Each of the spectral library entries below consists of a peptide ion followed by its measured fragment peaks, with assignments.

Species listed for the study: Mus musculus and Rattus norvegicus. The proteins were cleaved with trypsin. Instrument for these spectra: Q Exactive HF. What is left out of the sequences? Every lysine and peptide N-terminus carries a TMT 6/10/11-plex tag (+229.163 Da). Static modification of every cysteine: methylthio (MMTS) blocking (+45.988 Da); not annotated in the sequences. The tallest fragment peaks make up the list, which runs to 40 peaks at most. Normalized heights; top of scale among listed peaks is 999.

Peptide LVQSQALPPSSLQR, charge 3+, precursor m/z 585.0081
120.0803 85
136.0749 60
167.0804 57
175.1179 134 <y1>
198.0861 85 <internal QS-18>
202.0809 73
216.0965 91 <internal QS>
230.1687 475 <cleaved tag>
254.1118 82 <internal PSS-18>
272.1223 81 <internal PSS>
285.6923 108
315.2573 198 <a1>
320.2026 126
328.7160 60
343.2521 506 <b1>
344.1904 68 <y6(2+)>
376.2728 119
384.2322 112
392.7167 278 <y7(2+)>
414.3248 54 <a2>
428.7555 120
442.3199 489 <b2>
459.3469 114
503.2903 54 <y4>
552.2832 118
570.3780 365 <b3>
590.3218 113 <y5>
594.3784 57
639.4003 125 <b4-18>
657.4080 95 <b4>
674.4359 62
687.3741 329 <y6>
757.4732 57 <a5>
766.4191 57 <y7-18>
767.4018 90 <y7-17>
784.4263 999 <y7>
785.4728 121 <b5>
856.5042 409 <b6>
968.5499 51 <y9>
969.5898 116 <b7>
Confidence: very high

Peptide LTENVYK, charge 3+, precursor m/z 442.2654
119.0485 40
120.0802 87
136.0750 536 <imm(Y)>
141.1014 39
169.0960 34
173.1486 25
175.1180 28
186.1520 36
188.1586 80
230.1687 811 <cleaved tag>
280.1282 35
280.6818 33
315.2575 227 <a1>
331.2518 38
343.2523 419 <b1>
359.2106 37
376.2731 987 <y1>
396.2326 34
400.2734 155
426.2883 169 <b2-18>
439.7469 76
444.2995 386 <b2>
458.2795 28
463.3055 134
473.2898 57
496.2900 36
537.8082 35
539.2944 33
539.3361 999 <y2>
545.3471 120 <a3>
555.3320 36 <b3-18>
573.3412 473 <b3>
604.3253 161
638.4035 67 <y3>
642.3668 25
659.3920 148 <a4>
687.3840 765 <b4>
758.4583 60 <a5>
769.4263 28 <b5-17>
786.4513 108 <b5>
Confidence: very high

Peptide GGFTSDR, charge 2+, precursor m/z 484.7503
110.0709 508
112.0864 81 <imm(R-17)>
115.0860 86
116.0699 203
120.0802 498 <imm(F)>
136.0751 365
147.1118 268
158.0914 284 <y1-17>
159.1118 73
171.0752 198
175.1180 939 <y1>
188.1582 64
199.0698 66
215.1121 69
223.1061 118
230.1687 986 <cleaved tag>
273.1180 83 <y2-17>
301.2045 66
310.1749 64
325.1122 92
344.2105 119 <b2>
376.2743 366
397.2055 313
462.7384 67
463.2835 228 <a3>
475.3384 85
491.2769 108 <b3>
496.2747 94
560.3099 86
592.3245 67 <b4>
679.3566 73 <b5>
684.3545 108
727.0030 67
794.3842 483 <b6>
799.3775 217
810.3713 249
811.3676 331
813.3789 209
838.3910 79
856.4002 999
Confidence: high